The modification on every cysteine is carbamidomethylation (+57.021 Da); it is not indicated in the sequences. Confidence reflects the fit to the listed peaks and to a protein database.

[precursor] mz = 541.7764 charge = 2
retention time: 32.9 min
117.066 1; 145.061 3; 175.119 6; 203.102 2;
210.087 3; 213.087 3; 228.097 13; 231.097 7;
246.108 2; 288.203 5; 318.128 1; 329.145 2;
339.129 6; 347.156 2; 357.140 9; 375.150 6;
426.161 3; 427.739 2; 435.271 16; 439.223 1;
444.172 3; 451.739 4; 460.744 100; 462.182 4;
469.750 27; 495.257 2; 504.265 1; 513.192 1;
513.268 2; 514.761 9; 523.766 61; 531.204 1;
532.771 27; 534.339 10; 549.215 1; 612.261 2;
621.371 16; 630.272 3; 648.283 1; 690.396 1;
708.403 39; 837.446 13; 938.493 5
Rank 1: GSTESSVFLR
Conf.: high, 99%
Next best: none found
Chemical formula: C46H75N13O17 | Backbone bonds with an ion: 9 of 9 | Precursor neutral mass: 1081.538 Da | Residues whose order the peaks leave open: none
Ion assignments: 175.12 y1; 288.20 y2; 435.27 y3; 534.34 y4; 621.37 y5; 708.40 y6; 837.45 y7; 938.49 y8; 469.75 y8++; 513.27 y9++; 145.06 b2; 246.11 b3; 375.15 b4; 462.18 b5; 549.22 b6; 648.28 b7; 690.40 y6-H2O; 460.74 y8-H2O++; 504.27 y9-H2O++; 228.10 b3-H2O; 357.14 b4-H2O; 444.17 b5-H2O; 531.20 b6-H2O; 630.27 b7-H2O; 117.07 a2; 347.16 a4; 532.77 precursor-H2O++; 203.10 internal TE-CO; 213.09 internal TE-H2O; 231.10 internal TE; 318.13 internal STE

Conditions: The sample: run type: standard. Which fragmentation method? HCD. No biological sample was used; the peptides were synthesised.